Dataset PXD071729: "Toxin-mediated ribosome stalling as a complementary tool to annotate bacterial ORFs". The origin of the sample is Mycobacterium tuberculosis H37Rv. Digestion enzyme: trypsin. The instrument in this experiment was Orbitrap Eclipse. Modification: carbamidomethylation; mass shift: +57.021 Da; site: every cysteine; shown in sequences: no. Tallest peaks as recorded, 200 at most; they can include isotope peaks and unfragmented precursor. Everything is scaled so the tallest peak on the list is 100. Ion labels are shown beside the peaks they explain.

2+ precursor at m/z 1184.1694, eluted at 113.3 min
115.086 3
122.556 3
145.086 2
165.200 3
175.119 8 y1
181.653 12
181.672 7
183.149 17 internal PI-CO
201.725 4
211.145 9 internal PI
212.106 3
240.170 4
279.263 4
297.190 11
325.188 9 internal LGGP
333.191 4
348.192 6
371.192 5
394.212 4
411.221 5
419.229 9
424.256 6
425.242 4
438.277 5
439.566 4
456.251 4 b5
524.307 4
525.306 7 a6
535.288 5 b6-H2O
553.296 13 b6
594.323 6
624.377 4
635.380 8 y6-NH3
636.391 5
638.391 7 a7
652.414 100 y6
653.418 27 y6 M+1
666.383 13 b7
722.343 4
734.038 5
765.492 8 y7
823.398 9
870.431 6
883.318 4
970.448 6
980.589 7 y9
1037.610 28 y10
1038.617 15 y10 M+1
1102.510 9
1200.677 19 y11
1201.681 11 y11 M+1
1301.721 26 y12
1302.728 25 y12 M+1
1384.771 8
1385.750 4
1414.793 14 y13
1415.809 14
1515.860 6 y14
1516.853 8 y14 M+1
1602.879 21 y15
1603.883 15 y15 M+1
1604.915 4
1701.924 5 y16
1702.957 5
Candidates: {"IDLGGPIVSTLTYGNTIPGPLIR": "confident, 99%"}
Modified residues: none | Chemical formula: C108H179N27O32 | Monoisotopic mass: 2366.3209 Da | Mass error: +1.4 ppm | Matched intensity: 68% | Cleavages seen: 13 of 22 | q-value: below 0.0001 | Protein: Multicopper oxidase MmcO (mmcO, I6WZK7) | Order taken from the database: I1-G5, N15-T16, P18-I22